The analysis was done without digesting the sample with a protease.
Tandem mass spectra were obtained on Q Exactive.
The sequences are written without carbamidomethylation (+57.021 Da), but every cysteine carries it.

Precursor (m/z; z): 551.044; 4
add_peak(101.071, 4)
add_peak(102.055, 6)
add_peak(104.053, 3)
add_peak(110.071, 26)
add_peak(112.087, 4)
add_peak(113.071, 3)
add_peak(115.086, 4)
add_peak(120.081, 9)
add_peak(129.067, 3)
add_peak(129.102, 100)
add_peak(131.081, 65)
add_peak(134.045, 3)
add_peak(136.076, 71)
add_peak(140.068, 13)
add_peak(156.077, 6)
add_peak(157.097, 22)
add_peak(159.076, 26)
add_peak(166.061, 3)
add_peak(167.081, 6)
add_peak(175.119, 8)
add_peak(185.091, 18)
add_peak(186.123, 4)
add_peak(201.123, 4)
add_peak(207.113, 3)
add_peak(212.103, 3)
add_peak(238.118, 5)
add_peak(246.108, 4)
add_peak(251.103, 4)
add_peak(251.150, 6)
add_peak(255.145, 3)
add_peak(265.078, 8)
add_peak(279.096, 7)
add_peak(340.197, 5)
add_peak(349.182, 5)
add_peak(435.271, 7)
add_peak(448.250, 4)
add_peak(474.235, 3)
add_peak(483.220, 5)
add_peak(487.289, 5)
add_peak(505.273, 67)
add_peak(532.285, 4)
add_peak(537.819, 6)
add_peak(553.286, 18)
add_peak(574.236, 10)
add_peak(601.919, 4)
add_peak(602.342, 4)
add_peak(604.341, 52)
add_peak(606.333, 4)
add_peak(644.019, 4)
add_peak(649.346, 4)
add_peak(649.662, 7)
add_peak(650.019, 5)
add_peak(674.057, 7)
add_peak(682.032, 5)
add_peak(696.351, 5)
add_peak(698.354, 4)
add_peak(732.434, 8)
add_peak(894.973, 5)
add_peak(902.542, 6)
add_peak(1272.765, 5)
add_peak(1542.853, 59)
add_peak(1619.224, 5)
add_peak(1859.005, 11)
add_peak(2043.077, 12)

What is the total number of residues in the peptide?
The peptide is 23 residues long.

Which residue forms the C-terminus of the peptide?
Arginine (R)

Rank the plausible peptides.
SAPSASGTPNKETAGLKVGVSSR
ID confidence: confident
Alternatives: none

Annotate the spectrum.
101.071: internal AG-CO, 102.055: E immonium, 112.087: R-NH3 immonium, 129.067: internal AG, 129.102: internal VG-CO, 131.081: a2, 157.097: internal VG, 159.076: b2, 167.081: internal PS-H2O, 175.119: y1, 185.091: internal PS, 212.103: internal PN, 238.118: b3-H2O, 246.108: internal SAS, 340.197: internal PNK, 349.182: y3, 448.250: y4, 483.220: b6-H2O, 487.289: y10++, 505.273: y5, 537.819: y11++, 602.342: y12++, 604.341: y6, 649.346: y20+++, 732.434: y7, 902.542: y9, 1542.853: y15, 1859.005: y19, 2043.077: y21